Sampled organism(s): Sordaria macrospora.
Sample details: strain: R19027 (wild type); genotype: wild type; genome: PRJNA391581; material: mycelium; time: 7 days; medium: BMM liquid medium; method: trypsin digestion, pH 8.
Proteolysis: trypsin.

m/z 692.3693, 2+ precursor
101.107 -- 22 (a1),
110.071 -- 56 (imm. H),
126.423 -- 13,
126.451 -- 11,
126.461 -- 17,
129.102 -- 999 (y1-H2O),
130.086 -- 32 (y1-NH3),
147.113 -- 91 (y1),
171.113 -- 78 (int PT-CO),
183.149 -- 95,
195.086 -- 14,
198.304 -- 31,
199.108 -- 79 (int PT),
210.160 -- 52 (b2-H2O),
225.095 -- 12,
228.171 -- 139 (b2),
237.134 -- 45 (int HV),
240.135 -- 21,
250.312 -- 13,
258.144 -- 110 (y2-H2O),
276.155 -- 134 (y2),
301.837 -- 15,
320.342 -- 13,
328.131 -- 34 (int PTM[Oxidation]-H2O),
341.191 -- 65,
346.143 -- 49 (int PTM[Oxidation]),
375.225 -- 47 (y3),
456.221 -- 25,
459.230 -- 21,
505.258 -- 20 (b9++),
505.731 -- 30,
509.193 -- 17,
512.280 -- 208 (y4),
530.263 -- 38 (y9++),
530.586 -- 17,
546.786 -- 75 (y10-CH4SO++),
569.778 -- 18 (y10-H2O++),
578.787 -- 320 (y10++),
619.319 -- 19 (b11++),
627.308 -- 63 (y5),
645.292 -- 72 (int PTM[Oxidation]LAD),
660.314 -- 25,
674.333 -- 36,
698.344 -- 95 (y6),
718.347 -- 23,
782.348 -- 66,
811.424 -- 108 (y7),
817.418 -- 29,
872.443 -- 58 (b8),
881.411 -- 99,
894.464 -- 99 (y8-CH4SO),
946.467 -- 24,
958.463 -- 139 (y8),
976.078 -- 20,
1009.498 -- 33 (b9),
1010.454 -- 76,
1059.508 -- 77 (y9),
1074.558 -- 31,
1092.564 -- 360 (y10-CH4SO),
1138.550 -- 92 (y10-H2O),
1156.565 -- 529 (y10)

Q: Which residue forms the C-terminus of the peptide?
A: K (lysine).

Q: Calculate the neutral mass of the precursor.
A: 1382.724 Da [(m/z − 1.00728) × 2].

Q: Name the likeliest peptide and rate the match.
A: KVPTM[Oxidation]LADHVEK (99%)

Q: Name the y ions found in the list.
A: y1, y2, y3, y4, y5, y6, y7, y8, y9 and y10.

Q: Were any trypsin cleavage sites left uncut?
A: 1, C-terminal to K1.

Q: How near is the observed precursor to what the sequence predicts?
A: m/z (calc) = 692.3687; error = +0.9 ppm.

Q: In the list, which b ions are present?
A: b2, b8, b9 and b11.